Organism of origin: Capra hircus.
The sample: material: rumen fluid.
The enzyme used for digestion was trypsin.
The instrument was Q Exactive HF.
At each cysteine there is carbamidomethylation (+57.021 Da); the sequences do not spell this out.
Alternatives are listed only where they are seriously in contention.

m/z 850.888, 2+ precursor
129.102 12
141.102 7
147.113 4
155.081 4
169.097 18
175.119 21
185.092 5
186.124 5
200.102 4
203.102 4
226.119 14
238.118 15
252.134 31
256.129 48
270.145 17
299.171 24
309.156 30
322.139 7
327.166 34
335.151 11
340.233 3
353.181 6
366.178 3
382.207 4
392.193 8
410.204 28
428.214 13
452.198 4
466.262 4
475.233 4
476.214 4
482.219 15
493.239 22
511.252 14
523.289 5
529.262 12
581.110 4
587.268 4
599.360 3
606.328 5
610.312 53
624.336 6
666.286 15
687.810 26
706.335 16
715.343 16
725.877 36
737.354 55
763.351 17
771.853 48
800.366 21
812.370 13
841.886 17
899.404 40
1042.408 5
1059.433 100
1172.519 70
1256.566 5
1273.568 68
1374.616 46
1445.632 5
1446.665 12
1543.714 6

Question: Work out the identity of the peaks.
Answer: {"y1 +R": 175.119, "y2 +C": 335.151, "y3 +F": 482.219, "y4 +K": 610.312, "y6 +SD": 812.370, "y7 +S": 899.404, "y8 +C": 1059.433, "y9 +I": 1172.519, "y10 +T": 1273.568, "y11 +T": 1374.616, "y11^2": 687.810, "y13^2 +PA": 771.853, "y14^2 +G": 800.366, "b3 +TGP": 256.129, "b4 +A": 327.166, "b5 +T": 428.214, "b6 +T": 529.262, "y8-17": 1042.408, "b3-18": 238.118, "b4-18": 309.156, "b5-18": 410.204, "b6-18": 511.252, "b7-18": 624.336, "a4": 299.171, "p-18^2": 841.886, "int. PA-28": 141.102, "int. GP": 155.081, "int. PA": 169.097, "int. TT-18": 185.092, "int. TT": 203.102, "int. GPA": 226.119, "int. PAT-18": 252.134, "int. PAT": 270.145, "int. TTIC": 476.214}

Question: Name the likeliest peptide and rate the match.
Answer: TGPATTICSSDKFCR
Reliability: secure
Runners-up: none